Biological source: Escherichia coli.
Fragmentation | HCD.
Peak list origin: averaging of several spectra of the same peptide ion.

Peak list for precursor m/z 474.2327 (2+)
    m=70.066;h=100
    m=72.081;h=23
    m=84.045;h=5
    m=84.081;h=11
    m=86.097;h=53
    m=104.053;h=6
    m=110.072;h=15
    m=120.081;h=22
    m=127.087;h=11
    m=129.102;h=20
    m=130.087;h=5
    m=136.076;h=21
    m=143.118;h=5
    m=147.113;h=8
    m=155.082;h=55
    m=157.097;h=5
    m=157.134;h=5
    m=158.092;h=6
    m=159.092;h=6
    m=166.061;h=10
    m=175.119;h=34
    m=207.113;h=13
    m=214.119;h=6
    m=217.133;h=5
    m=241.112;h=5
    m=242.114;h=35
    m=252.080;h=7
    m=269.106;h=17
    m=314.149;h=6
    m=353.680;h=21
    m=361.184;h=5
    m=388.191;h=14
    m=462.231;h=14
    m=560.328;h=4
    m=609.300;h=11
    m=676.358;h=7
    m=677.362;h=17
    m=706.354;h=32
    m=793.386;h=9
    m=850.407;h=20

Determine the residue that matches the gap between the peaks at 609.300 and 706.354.
The spacing of 97.054 matches proline (P), whose residue mass is 97.053.

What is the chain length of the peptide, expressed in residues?
Peptide length = 9 residues.

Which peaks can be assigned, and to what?
175.119 -> y_1, 361.184 -> y_3, 462.231 -> y_4, 609.300 -> y_5, 706.354 -> y_6, 353.680 -> y_6^2, 793.386 -> y_7, 850.407 -> y_8, 155.082 -> b_2, 242.114 -> b_3, 158.092 -> y_1-17, 388.191 -> y_7-18^2, 127.087 -> a_2, 214.119 -> a_3, 70.066 -> imm P, 84.045 -> imm E-18, 120.081 -> imm F

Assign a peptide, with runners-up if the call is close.
1. PGSPFTGER [secure, 99%]